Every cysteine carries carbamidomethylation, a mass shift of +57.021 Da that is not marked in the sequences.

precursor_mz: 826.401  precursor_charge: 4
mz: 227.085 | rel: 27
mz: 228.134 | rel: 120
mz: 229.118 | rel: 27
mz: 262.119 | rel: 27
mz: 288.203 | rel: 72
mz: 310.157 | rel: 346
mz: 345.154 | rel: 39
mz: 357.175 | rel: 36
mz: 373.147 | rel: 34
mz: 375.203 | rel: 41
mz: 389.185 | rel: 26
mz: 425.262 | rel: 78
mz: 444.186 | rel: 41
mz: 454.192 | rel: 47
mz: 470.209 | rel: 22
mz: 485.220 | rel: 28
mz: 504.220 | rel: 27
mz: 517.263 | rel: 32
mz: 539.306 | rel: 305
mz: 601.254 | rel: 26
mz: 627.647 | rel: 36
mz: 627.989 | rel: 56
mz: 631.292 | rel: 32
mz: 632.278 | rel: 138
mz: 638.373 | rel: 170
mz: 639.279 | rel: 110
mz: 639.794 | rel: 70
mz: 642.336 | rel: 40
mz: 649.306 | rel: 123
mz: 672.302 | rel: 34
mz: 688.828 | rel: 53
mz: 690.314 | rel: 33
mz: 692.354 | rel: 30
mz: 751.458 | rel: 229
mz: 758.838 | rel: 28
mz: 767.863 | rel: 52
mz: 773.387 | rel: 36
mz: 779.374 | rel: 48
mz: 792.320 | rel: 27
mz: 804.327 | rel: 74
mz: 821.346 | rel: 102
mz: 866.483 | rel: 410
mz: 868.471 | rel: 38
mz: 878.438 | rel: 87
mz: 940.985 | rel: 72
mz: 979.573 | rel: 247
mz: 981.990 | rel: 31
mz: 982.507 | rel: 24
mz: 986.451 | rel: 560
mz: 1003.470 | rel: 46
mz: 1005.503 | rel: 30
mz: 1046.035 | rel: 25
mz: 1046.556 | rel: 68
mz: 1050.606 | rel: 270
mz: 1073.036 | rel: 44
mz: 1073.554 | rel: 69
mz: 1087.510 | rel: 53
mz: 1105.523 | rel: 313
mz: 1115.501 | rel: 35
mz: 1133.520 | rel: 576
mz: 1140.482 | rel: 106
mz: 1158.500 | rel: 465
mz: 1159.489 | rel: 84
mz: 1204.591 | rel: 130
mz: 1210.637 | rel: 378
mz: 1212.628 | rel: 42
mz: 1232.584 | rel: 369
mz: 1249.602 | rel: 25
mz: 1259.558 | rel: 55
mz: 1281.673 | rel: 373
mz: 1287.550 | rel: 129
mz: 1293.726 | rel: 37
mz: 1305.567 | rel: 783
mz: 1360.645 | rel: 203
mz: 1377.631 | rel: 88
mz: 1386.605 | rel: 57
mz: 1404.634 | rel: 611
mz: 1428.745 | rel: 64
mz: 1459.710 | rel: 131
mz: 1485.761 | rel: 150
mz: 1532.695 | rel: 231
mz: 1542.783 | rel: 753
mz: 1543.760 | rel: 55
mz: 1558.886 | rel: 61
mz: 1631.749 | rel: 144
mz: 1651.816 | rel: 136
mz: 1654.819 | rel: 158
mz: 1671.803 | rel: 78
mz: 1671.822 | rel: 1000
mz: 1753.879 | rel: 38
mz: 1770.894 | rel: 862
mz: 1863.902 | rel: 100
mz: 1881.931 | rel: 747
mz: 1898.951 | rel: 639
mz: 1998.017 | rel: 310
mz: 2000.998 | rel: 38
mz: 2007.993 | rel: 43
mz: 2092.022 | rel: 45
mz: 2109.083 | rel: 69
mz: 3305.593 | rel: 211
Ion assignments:
| m/z | ion |
|---|---|
| 288.20 | y2 |
| 425.26 | y3 |
| 539.31 | y4 |
| 638.37 | y5 |
| 751.46 | y6 |
| 866.48 | y7 |
| 979.57 | y8 |
| 1050.61 | y9 |
| 1210.64 | y10 |
| 1281.67 | y11 |
| 1428.75 | y12 |
| 1485.76 | y13 |
| 1542.78 | y14 |
| 1671.82 | y15 |
| 1770.89 | y16 |
| 1898.95 | y17 |
| 1998.02 | y18 |
| 504.22 | b5 |
| 345.15 | b7++ |
| 804.33 | b8 |
| 1158.50 | b9 |
| 1305.57 | b10 |
| 1404.63 | b11 |
| 1532.70 | b12 |
| 1631.75 | b13 |
| 1753.88 | y16-NH3 |
| 1881.93 | y17-NH3 |
| 1459.71 | y24-H2O++ |
| 1140.48 | b9-H2O |
| 1287.55 | b10-H2O |
| 228.13 | internal VQ |
| 229.12 | internal VE |
| 262.12 | internal GGF |
| 357.18 | internal QVE |
| 375.20 | internal FVQ |
| 470.21 | internal DK[+226.0776] |
| 632.28 | internal PPHGQD |
Candidate sequences: {"GDPPHGQDK[+226.0776]FVQVEGGFACALDLVNHIR": 0.90}
PTMs: biotinylation on K9
Chemical formula: C145H220N42O43S2
Theoretical neutral mass: 3301.5761 Da
Backbone bonds with an ion: 21 of 27
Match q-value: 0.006
From protein: Methylenetetrahydrofolate reductase (NADH) 1 (MTHFR1, Q9SE60)
Precursor neutral mass: 3301.575 Da

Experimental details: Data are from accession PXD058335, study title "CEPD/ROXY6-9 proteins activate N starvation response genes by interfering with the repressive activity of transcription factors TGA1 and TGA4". This sample is of Arabidopsis thaliana origin. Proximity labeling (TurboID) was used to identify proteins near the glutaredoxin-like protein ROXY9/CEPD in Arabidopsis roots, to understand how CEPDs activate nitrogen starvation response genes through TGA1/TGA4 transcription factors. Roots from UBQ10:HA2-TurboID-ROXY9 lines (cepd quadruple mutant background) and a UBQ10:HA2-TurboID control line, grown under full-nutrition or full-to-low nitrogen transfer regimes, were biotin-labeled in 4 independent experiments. Peptides were generated by digestion with trypsin. Acquisition was done on Q Exactive HF. Where isotope peaks gave a fragment's charge, it was converted to its singly charged m/z.